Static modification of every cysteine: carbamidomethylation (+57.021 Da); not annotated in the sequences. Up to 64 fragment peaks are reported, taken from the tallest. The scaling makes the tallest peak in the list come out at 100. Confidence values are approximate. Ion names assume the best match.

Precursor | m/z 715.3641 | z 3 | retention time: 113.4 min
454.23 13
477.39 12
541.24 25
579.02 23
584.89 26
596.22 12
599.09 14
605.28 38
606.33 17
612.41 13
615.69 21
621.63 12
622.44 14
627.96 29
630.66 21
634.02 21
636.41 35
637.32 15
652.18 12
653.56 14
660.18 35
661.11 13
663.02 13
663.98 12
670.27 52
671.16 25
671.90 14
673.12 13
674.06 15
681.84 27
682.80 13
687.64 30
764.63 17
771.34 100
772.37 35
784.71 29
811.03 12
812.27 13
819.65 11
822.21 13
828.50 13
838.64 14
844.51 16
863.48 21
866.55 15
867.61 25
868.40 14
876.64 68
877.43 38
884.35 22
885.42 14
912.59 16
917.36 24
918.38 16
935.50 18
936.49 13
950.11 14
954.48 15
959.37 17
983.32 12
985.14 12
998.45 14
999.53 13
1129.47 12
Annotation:
ion	m/z
y4	541.24
y10++	605.28
y5	670.27
y5 13C	671.16
y12++	764.63
y6	771.34
y6 13C	772.37
y13++	828.50
y7	884.35
y7 13C	885.42
b7	935.50
b7 13C	936.49
b9-H2O	1129.47
Likeliest peptide: EDFPQK[Label:2H(4)]WPDLLTEM[Oxidation]VNR[Label:13C(6)]
Posterior probability: 99%
Theoretical neutral mass: 2143.0653 Da
Mass error: +2.4 ppm
Matched intensity: 29%
Backbone bonds with an ion: 7 of 16
From protein: Exportin-2 (CSE1L, P55060)
Protein's organism: Homo sapiens

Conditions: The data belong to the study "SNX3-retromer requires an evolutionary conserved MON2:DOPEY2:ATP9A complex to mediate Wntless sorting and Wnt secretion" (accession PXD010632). This sample is of Homo sapiens origin. Sample conditions: strain: RPE-1; material: cell lysate; extract: GFP nanotrap immunoprecipitation; silac channels: GFP (light), GFP-SNX3 (medium), GFP-SNX12 (heavy). The sample was digested using trypsin. Tandem mass spectra were obtained on LTQ Orbitrap Velos by means of CID fragmentation. Fragment masses are of low resolution, good to about 0.5 m/z.